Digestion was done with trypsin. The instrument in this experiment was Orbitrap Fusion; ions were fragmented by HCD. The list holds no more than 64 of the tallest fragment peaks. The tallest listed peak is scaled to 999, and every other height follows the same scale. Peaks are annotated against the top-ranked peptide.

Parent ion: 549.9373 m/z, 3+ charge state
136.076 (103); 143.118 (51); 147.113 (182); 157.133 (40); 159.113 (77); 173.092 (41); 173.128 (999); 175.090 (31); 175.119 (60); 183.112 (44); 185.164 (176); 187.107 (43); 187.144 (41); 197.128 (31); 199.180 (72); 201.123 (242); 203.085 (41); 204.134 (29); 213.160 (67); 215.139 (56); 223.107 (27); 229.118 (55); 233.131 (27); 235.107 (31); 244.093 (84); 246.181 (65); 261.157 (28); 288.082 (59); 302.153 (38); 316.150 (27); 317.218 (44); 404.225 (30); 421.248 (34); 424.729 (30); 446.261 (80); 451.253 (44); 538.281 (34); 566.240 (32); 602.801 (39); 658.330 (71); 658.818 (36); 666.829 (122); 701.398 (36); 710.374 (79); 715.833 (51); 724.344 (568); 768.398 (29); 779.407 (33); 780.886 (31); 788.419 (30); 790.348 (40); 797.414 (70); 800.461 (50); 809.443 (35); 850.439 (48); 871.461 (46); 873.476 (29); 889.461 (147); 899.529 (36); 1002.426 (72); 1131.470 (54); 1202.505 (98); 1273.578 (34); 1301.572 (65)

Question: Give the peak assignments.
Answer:
y1 +K 147.113
y2 +V 246.181
y3 +A 317.218
y3(2+) 159.113
y4 +E 446.261
y9(2+) 538.281
y10(2+) +E 602.801
y11(2+) +Q 666.829
y12(2+) +D 724.344
y13(2+) +L 780.886
b2 +SL 201.123
b3 +D 316.150
y12-NH3(2+) 715.833
b2-H2O 183.112
a2 173.128
LD internal 229.118
DQ internal 244.093

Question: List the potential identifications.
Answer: SLDQENRFPDEAVK
Match confidence: very strong
Other candidates: n/a

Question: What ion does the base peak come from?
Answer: Peak m/z 173.128 -> a2: the first 2 residues (SL), charge 1+, minus CO.